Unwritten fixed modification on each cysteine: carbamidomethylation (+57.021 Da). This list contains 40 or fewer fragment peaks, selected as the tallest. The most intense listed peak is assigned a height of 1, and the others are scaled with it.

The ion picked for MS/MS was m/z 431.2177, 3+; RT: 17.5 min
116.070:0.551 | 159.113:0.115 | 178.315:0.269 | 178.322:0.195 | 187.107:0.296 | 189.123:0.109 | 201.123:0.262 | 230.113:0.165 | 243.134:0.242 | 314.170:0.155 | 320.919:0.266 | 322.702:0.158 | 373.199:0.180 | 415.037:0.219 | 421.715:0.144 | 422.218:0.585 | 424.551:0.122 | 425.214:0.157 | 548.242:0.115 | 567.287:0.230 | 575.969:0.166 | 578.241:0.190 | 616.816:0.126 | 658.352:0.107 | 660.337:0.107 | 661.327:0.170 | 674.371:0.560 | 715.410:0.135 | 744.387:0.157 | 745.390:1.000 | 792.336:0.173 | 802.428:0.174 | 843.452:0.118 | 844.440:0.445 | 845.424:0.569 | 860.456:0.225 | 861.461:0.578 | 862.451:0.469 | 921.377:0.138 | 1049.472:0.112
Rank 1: ASASDEDVEKLK, 0.99
Precursor error: +0.7 ppm
Share of listed intensity explained: 14%
Cleavages seen: 6 of 11
Neutral mass: 1290.631 Da
Peak annotations:
m/z 230.113: b3
m/z 425.214: prec-H2O³⁺
m/z 567.287: y10²⁺
m/z 578.241: c6
m/z 715.410: z6
m/z 792.336: c8
m/z 843.452: y7-NH3
m/z 921.377: c9
m/z 1049.472: c10

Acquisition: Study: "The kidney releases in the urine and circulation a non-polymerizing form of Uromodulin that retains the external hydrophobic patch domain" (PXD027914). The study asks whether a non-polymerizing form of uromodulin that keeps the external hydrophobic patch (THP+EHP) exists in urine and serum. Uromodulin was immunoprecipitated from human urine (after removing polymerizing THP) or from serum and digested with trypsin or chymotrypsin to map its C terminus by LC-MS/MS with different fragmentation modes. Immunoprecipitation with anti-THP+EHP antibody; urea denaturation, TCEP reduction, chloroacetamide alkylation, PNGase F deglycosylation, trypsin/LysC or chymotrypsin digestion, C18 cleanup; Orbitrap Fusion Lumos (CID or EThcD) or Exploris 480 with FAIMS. Experimental condition: organism: Homo sapiens; method: Orbitrap Fusion Lumos, trypsin digest, EThcD. Enzymatic digestion was performed using trypsin. Acquired with EThcD fragmentation.